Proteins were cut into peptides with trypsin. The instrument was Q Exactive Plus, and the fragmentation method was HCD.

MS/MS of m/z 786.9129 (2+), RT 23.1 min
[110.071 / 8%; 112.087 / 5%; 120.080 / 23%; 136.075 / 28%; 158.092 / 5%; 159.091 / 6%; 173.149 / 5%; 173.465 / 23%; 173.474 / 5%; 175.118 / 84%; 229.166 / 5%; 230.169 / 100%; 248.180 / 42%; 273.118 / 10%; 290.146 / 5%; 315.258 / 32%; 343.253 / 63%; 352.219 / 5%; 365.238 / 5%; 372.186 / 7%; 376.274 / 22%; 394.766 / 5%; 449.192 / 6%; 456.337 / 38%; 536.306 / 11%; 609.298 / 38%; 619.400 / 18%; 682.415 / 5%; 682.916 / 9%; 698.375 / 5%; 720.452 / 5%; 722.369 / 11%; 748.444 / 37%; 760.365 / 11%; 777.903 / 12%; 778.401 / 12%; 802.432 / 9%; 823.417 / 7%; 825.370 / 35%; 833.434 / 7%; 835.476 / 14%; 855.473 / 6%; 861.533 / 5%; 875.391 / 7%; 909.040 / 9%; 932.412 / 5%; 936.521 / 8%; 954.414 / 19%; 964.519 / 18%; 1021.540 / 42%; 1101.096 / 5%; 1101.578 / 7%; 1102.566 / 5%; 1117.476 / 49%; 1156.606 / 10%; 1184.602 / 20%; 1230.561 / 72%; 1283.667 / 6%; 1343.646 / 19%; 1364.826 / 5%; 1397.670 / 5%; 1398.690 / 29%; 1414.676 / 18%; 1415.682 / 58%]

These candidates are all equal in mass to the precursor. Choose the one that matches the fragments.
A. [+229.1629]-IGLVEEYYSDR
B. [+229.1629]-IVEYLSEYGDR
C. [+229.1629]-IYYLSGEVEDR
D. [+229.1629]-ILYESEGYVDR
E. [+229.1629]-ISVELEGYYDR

Option D, [+229.1629]-ILYESEGYVDR.

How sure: good, 90%
Assignments: cleaved tag 230.169 | y1 175.118 | y10 1230.561 | b1 343.253 | y9 1117.476 | b7 1021.540 | b2 456.337 | y5 609.298 | b4 748.444 | y7 825.370 | a1 315.258 | b10 1398.690 | Y immonium 136.075 | b8 1184.602 | y8 954.414 | b3 619.400 | b6 964.519 | b5 835.476 | p-NH3++ 778.401 | p-H2O++ 777.903 | y2-NH3 273.118 | a8 1156.606 | a6 936.521 | y3-NH3 372.186 | b9 1283.667 | y1-NH3 158.092 | R-NH3 immonium 112.087 | a4 720.452 | y2 290.146